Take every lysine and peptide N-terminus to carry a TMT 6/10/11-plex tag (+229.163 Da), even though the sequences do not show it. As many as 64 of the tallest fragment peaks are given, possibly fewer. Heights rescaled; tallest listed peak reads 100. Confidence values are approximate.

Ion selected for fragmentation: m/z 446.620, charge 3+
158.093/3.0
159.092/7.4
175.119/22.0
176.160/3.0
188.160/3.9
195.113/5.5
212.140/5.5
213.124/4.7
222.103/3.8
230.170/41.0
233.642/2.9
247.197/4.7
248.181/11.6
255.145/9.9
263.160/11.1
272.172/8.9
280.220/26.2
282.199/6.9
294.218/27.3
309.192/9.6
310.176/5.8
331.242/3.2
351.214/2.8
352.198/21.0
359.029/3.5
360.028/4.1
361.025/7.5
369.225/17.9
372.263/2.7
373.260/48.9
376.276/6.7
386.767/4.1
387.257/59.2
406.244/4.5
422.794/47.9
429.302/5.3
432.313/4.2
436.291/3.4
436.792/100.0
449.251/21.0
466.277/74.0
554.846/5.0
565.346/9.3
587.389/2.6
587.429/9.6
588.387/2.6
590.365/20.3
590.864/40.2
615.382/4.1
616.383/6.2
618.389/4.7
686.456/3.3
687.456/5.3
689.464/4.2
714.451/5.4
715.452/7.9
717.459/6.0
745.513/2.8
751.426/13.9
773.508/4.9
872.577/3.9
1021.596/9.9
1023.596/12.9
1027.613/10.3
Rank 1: KWVPPPR
Estimated confidence: 0.99
Mods: only the fixed ones; Molecular formula: C59[13C]8H106N14[15N]2O12; Share of listed intensity explained: 54%; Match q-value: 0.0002; Measured neutral mass: 1336.838 Da; Stretches of unproven order: none
Fragment matches: {"158.093": "y1-NH3+", "159.092": "imm. W", "175.119": "y1+", "195.113": "internal PP", "230.170": "tag ion", "233.642": "y4++", "255.145": "y2-NH3+", "272.172": "y2+", "294.218": "b1++", "351.214": "y3-H2O+", "352.198": "y3-NH3+", "369.225": "y3+", "387.257": "b2++", "436.792": "b3++", "449.251": "y4-NH3+", "466.277": "y4+", "565.346": "y5+", "587.429": "b1+", "745.513": "a2+", "751.426": "y6+", "773.508": "b2+", "872.577": "b3+"}

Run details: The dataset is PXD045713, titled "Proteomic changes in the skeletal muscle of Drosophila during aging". The sample originates from Drosophila melanogaster. Sample conditions: run type: fraction series; strain: w1118; material: thorax (skeletal muscle), male; mixed conditions: age 1 week and 8 weeks; fraction: 15. The protease here was trypsin. The spectra come from Orbitrap Fusion, and fragmentation was by HCD.